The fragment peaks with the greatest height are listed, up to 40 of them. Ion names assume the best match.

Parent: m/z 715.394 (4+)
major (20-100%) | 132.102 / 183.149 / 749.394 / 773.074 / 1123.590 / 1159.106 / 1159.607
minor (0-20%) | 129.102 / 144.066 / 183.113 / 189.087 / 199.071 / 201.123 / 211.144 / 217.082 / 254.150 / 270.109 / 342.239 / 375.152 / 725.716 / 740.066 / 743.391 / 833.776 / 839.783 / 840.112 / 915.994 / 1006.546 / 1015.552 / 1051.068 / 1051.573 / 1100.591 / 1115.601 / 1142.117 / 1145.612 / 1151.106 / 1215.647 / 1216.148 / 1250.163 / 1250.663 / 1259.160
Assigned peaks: 132.10 is y1, 183.11 is internal SL-H2O, 183.15 is internal PI-CO, 189.09 is a2, 199.07 is b2-H2O, 201.12 is internal SL, 211.14 is internal PI, 217.08 is b2, 270.11 is b3-H2O, 342.24 is y3, 375.15 is b4, 725.72 is b19+++, 749.39 is b20+++, 773.07 is b21+++, 839.78 is b23+++, 840.11 is b23+++ 13C, 1100.59 is b10, 1123.59 is b20++, 1159.11 is b21++, 1159.61 is b21++ 13C, 1215.65 is b22++, 1216.15 is b22++ 13C, 1250.16 is b23-H2O++, 1250.66 is b23-H2O++ 13C, 1259.16 is b23++
ID: DTASLELLKEYKTERPVNSAALSPIL
Assignment confidence: 0.90
Not ruled out: none
PTMs: none
Chemical formula: C127H212N32O42
Theoretical neutral mass: 2857.5437 Da
Intensity explained: 79%
Cleavages seen: 9 of 25
Species: Trichoplusia ni

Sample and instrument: The sample was taken from Trichoplusia ni. Experimental condition: strain: High Five cells; material: purified recombinant human UBR4/KCMF1/CALM1 complex with copurified insect proteins; extract: HisTrap affinity and size-exclusion purification. Enzyme used for proteolysis: Asp-N. Run on Orbitrap Exploris 480, fragmented with HCD.